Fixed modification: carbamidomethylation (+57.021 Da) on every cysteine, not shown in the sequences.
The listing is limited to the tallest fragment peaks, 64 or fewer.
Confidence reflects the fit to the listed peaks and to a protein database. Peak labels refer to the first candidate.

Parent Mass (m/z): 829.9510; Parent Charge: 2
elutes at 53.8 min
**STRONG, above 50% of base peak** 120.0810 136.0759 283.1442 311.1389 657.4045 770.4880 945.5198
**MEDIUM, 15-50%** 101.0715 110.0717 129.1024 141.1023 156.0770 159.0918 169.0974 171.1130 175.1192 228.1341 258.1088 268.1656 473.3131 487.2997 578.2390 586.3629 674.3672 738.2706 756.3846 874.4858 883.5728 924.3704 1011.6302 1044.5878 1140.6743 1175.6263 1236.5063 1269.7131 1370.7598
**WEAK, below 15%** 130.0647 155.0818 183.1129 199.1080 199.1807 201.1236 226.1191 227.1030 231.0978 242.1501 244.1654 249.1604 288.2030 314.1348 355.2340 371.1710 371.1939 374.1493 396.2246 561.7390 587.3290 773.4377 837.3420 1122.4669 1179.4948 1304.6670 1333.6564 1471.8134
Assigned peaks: 945.5198 is y9, 175.1192 is y1, 1044.5878 is y10, 674.3672 is y6, 874.4858 is y8, 1175.6263 is y11, 101.0715 is immonium Q, 773.4377 is y7, 1304.6670 is y12, 587.3290 is y5, 355.2340 is b3, 288.2030 is y2, 199.1807 is a2
Candidate peptides:
1. ILQEMVATVSPAMIR 0.99
Mods: none
Calculated monoisotopic mass: 1657.8895 Da
Error: -1.3 ppm
Share of listed intensity explained: 18%
Protein match: Glycerol-3-phosphate acyltransferase 1, mitochondrial (GPAM, Q9HCL2)
Taxon: Homo sapiens
Residues the ladder does not order: I1-Q3, P11-M13
Looks chimeric with: WTTEEQLLAVQAIR (2+, m/z 829.45): 487.2997 is y4, 657.4045 is y6, 770.4880 is y7, 883.5728 is y8, 1011.6302 is y9, 1140.6743 is y10, 1269.7131 is y11, 1370.7598 is y12, 1471.8134 is y13

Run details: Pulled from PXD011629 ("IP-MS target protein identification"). Experimental condition: material: SDS-PAGE gel band of immunoprecipitate; treatment: immunoprecipitation with monoclonal antibody; extract: antibody pull-down, in-gel digest. Proteins were proteolysed with trypsin. Fragmentation technique: HCD.